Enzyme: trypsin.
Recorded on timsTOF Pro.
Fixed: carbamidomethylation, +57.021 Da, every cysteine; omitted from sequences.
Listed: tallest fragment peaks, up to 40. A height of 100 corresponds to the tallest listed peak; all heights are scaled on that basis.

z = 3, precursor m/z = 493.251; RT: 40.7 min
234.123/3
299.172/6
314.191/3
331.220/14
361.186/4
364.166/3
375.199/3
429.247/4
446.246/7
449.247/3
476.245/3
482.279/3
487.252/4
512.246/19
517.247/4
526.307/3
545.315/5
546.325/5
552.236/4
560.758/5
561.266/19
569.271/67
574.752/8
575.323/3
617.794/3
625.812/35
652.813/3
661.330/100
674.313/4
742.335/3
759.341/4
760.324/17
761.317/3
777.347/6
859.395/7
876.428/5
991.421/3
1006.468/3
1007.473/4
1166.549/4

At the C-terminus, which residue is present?
Residue: arginine (R).

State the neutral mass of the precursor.
Multiplying (m/z − 1.00728) by 3 gives a neutral mass of 1476.731 Da.

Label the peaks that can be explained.
331.220 y2; 446.246 y3; 561.266 y4; 777.347 y6; 876.428 y7; 512.246 y8²⁺; 569.271 y9²⁺; 625.812 y10²⁺; 661.330 y11²⁺; 314.191 y2-NH3; 759.341 y6-H2O; 760.324 y6-NH3; 859.395 y7-NH3; 1006.468 y8-NH3; 560.758 y9-NH3²⁺; 652.813 y11-NH3²⁺; 487.252 prec-H2O³⁺; 299.172 internal AIN; 361.186 internal NFV; 375.199 internal INF

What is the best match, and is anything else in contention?
GVAINFVTDDDRR
Chance of being right: 99%
Lower-ranked matches: none